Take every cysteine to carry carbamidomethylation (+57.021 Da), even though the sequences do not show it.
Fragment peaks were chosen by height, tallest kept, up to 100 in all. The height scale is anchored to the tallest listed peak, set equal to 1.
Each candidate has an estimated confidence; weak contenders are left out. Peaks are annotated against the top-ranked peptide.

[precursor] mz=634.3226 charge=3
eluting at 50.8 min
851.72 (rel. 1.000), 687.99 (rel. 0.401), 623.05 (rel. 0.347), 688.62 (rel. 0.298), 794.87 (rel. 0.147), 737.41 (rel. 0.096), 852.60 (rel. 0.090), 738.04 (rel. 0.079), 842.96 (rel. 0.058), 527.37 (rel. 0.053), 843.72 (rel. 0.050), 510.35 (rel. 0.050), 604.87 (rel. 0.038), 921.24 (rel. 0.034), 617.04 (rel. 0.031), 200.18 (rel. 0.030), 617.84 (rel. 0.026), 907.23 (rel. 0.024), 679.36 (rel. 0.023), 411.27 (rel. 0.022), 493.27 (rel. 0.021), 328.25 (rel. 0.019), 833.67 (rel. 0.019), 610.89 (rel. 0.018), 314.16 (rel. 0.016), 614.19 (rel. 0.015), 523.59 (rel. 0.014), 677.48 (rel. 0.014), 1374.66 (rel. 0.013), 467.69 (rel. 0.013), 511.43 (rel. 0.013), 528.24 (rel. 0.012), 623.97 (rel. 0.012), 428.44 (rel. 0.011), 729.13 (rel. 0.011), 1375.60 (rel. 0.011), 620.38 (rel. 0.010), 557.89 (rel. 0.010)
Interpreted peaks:
1374.66: y12
687.99: y12^2+
737.41: y13^2+
794.87: y14^2+
851.72: y15^2+
200.18: b2
314.16: b3
527.37: b5
510.35: b5-17
511.43: b5-17 isotope
528.24: b5 isotope
1375.60: y12 isotope
Putative peptide: AQNNVPVDEEKAQSLMK - fairly high, 90%
Modifications: none
Share of listed intensity explained: 58%
Backbone bonds with an ion: 4 of 16
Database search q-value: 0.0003
Protein match: Probable transcriptional regulatory protein Rleg2_3214 (Rleg2_3214, B5ZP73)
Species: Rhizobium leguminosarum
Order taken from the database: A1-Q2, P6-K17

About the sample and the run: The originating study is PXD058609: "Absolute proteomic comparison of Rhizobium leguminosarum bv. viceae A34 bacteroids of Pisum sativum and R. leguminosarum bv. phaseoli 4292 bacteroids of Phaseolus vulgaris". The sample: material: root nodule bacteroids. Protein digestion was performed with trypsin. The fragmentation method was CID, and the measurements were made on LTQ Orbitrap. Low-resolution MS/MS; allow 0.5 m/z on fragment masses.